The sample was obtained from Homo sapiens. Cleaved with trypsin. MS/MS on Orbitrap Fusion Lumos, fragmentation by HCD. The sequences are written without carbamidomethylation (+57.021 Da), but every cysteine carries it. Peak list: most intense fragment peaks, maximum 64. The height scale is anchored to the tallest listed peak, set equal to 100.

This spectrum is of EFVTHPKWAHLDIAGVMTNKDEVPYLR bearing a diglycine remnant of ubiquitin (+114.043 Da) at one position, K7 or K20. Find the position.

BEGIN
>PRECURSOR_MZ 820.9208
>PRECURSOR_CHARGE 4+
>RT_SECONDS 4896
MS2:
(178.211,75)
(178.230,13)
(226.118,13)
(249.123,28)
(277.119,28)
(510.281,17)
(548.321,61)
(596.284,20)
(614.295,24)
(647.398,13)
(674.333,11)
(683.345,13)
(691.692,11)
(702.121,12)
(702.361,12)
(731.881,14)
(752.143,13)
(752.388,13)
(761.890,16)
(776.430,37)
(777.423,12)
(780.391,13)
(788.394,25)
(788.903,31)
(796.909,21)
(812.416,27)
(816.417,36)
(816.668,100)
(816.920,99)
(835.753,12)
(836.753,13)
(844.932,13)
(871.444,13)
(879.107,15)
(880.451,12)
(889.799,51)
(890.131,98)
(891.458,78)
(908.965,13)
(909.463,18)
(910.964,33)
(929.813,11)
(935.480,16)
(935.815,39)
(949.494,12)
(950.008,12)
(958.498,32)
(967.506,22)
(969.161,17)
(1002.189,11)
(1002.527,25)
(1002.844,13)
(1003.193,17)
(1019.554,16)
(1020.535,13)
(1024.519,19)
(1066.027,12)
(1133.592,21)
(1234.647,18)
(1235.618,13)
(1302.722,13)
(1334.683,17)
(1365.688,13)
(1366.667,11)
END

The peptide is EFVTHPK[GG]WAHLDIAGVMTNKDEVPYLR, with the modification on K7. Ion evidence (b12++ at 788.394, y16++ at 910.964 and y17++ at 967.506) fits K7, not K20.

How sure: high, 99%
Fragment annotation: 249.123 is a2, 277.119 is b2, 510.281 is y8++, 548.321 is y4, 596.284 is b5-H2O, 614.295 is b5, 674.333 is b10++, 683.345 is y11++, 752.388 is y13-H2O++, 776.430 is y6, 788.394 is b12++, 788.903 is b12++ 13C, 796.909 is y14++, 816.417 is p-H2O++++, 816.668 is p-NH3++++, 816.920 is p-NH3++++ 13C, 835.753 is b21+++, 844.932 is b13++, 871.444 is b14-H2O++, 880.451 is b14++, 889.799 is y22+++, 890.131 is y22+++ 13C, 891.458 is y7, 908.965 is b15++, 909.463 is b15++ 13C, 910.964 is y16++, 935.480 is y23+++, 935.815 is y23+++ 13C, 949.494 is b16-H2O++, 958.498 is b16++, 967.506 is y17++, 969.161 is y24+++, 1002.189 is y25+++, 1002.527 is y8-NH3, 1019.554 is y8, 1066.027 is b18-NH3++, 1133.592 is y9, 1234.647 is y10, 1365.688 is y11